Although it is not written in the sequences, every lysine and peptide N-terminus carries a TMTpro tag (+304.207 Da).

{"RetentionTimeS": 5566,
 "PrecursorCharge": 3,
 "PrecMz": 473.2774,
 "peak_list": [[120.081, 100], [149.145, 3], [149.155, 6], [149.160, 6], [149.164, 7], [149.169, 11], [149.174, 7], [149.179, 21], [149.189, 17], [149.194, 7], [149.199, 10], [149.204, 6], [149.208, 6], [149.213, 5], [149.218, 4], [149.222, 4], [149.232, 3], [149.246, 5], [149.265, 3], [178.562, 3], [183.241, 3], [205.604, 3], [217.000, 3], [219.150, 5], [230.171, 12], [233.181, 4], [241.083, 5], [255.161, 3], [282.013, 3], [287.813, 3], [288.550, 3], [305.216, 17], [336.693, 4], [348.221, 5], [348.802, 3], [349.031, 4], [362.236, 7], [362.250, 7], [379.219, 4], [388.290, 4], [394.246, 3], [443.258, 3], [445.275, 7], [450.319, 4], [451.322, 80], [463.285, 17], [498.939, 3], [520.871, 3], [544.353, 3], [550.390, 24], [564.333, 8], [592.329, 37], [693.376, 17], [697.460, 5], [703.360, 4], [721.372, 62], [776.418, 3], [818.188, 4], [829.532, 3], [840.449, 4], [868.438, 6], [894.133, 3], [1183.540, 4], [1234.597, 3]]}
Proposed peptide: GTEEFVK [confident]
Mods: only the fixed ones
Chemical formula: C52[13C]14H106N10[15N]4O19
Theoretical neutral mass: 1416.8110 Da
Error: -0.4 ppm
Share of listed intensity explained: 61%
From protein: Sodium channel regulatory subunit beta-1 (Scn1b, P97952)
Residues: 63-69
Peak identities: immonium F = 120.08, whole tag = 305.22, b(1) = 362.24, b(2)-H2O = 445.28, y(1) = 451.32, b(2) = 463.29, y(2) = 550.39, a(3) = 564.33, b(3) = 592.33, a(4) = 693.38, y(3) = 697.46, b(4)-H2O = 703.36, b(4) = 721.37, a(5) = 840.45, b(5) = 868.44

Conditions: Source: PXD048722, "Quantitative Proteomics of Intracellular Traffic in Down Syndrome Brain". The sample originates from Mus musculus. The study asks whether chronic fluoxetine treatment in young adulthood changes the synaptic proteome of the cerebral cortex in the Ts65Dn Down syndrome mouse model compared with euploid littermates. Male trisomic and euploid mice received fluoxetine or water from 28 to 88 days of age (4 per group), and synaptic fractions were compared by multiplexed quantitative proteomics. Sample details: strain: Ts65Dn x B6C3F1 offspring; material: cerebral cortex synaptic fraction; extract: Triton-insoluble synaptic fraction. Proteins were cut into peptides with trypsin. What were the spectra measured on? Orbitrap Fusion.